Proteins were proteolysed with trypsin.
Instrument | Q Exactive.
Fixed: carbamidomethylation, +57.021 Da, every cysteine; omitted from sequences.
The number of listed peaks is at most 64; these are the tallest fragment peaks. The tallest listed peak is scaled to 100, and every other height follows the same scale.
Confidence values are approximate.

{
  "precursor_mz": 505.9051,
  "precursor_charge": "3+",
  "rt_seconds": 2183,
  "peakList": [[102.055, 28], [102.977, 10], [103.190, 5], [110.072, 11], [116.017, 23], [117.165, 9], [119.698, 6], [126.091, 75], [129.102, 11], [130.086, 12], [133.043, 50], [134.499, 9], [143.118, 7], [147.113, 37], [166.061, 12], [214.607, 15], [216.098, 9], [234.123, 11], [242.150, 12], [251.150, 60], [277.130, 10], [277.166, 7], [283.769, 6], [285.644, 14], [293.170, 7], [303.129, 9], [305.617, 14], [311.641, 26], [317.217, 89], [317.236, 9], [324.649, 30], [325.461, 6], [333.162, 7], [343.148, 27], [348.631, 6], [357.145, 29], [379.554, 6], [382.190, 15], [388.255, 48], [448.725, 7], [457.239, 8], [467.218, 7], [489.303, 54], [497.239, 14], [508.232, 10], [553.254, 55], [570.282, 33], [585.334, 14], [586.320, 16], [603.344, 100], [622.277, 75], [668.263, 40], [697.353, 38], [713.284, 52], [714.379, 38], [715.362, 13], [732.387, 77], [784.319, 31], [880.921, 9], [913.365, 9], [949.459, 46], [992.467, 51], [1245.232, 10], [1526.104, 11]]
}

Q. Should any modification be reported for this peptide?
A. Yes, the peptide is modified: acetylation on K12.

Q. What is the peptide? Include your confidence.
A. IHMGNCAENTAK(ac)K 99%

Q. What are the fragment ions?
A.
mz,ion
102.055,immonium E
110.072,immonium H
126.091,immonium K(ac)-NH3
129.102,y1-H2O+
130.086,y1-NH3+
133.043,immonium C(cam)
143.118,immonium K(ac)
147.113,y1+
216.098,NT internal
242.150,AK(ac) internal
251.150,b2+
277.130,b5++
293.170,y5-H2O++
317.217,y2+
348.631,b6-NH3++
357.145,b6++
382.190,b3+
388.255,y3+
457.239,NTAK(ac) internal
489.303,y4+
553.254,b5+
585.334,y5-H2O+
586.320,y5-NH3+
603.344,y5+
713.284,b6+
714.379,y6-H2O+
715.362,y6-NH3+
732.387,y6+
784.319,b7+
913.365,b8+